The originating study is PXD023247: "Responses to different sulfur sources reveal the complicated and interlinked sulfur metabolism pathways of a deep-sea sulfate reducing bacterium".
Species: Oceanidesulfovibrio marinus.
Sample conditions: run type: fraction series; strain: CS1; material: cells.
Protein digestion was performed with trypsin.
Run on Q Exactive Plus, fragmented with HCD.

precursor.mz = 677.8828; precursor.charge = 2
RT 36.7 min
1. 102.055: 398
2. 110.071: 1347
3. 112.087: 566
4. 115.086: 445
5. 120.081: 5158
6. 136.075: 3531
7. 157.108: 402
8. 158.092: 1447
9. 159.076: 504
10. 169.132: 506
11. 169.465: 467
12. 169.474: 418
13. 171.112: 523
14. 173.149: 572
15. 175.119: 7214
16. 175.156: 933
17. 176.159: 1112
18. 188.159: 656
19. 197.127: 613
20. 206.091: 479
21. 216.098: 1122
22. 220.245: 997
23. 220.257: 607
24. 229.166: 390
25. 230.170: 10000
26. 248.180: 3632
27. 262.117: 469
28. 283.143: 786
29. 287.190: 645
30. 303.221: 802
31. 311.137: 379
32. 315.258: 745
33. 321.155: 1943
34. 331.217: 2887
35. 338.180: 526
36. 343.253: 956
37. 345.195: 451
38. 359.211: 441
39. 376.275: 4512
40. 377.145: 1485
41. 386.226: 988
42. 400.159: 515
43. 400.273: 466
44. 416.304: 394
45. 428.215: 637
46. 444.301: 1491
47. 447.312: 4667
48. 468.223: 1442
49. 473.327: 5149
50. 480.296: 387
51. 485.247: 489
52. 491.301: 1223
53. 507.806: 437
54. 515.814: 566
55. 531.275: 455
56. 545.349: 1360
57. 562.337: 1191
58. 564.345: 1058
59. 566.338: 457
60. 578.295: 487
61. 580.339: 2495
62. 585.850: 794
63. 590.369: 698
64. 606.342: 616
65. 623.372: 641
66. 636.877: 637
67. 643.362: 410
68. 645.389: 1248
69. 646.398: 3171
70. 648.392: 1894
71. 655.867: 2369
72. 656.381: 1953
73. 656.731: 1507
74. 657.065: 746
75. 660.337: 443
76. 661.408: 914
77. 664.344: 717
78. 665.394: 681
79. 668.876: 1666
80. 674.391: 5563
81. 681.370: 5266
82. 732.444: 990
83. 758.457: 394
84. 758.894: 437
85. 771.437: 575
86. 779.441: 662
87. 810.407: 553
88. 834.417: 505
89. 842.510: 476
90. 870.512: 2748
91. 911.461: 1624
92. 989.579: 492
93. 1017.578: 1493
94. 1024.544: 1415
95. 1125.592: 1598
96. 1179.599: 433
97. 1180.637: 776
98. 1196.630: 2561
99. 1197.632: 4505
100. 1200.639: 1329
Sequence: [TMT6plex]-TLTEPVFYR
Assignment confidence: 99%
Modified residues: a TMT 6/10/11-plex tag on the N-terminus; Precursor error: +1.1 ppm; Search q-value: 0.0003; Species: Oceanidesulfovibrio marinus; Neutral mass: 1353.751 Da; Stretches of unproven order: none
Identified fragments: y1 175.119; y2 338.180; y3 485.247; y5 681.370; y6 810.407; y7 911.461; y8 1024.544; b1 331.217; b2 444.301; b3 545.349; b4 674.391; b5 771.437; b6 870.512; b7 1017.578; b8 1180.637; y1-H2O 157.108; y1-NH3 158.092; y2-NH3 321.155; y3-NH3 468.223; y5-NH3 664.344; b4-H2O 656.381; a1 303.221; a2 416.304; a4 646.398; a6 842.510; a7 989.579; precursor-H2O++ 668.876; imm E 102.055; imm R-NH3 112.087; imm F 120.081; imm Y 136.075; intact tag 230.170